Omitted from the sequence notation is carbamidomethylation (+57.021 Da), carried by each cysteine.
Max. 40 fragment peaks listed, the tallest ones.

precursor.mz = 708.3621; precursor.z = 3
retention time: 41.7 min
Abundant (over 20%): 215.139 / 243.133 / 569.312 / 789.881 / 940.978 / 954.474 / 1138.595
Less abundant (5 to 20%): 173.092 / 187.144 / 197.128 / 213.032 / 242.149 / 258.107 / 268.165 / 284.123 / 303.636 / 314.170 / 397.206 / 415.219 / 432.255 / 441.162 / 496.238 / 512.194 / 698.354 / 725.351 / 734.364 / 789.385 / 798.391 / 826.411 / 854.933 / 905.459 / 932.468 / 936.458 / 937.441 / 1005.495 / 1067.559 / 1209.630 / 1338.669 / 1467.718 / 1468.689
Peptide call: LEATLQEEAAIQQEHREK (firm)
Mods: none | Monoisotopic mass: 2122.0655 Da | Mass error: -0.5 ppm | Explained intensity: 86% | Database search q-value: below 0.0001 | Source protein: Mitochondrial proton/calcium exchanger protein (LETM1, O95202) | Protein's organism: Homo sapiens | Observed mass: 2122.064 Da
Peak identities: internal-AT (173.092), a2 (215.139), internal-LQ (242.149), b2 (243.133), internal-QE (258.107), b3 (314.170), b4-18 (397.206), b4 (415.219), y3 (432.255), y4 (569.312), y5 (698.354), y12-18^2 (725.351), y12^2 (734.364), y13-18^2 (789.385), y13-17^2 (789.881), y13^2 (798.391), y6 (826.411), y14^2 (854.933), y15^2 (905.459), y16-17^2 (932.468), y7-18 (936.458), y7-17 (937.441), y16^2 (940.978), y7 (954.474), y17^2 (1005.495), y8 (1067.559), y9 (1138.595), y10 (1209.630), y11 (1338.669), y12 (1467.718)

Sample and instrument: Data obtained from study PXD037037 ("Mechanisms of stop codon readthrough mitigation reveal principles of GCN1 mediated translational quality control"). Species in the dataset: Caenorhabditis elegans and Homo sapiens. Digestion: trypsin. Which instrument and fragmentation? Q Exactive HF and HCD.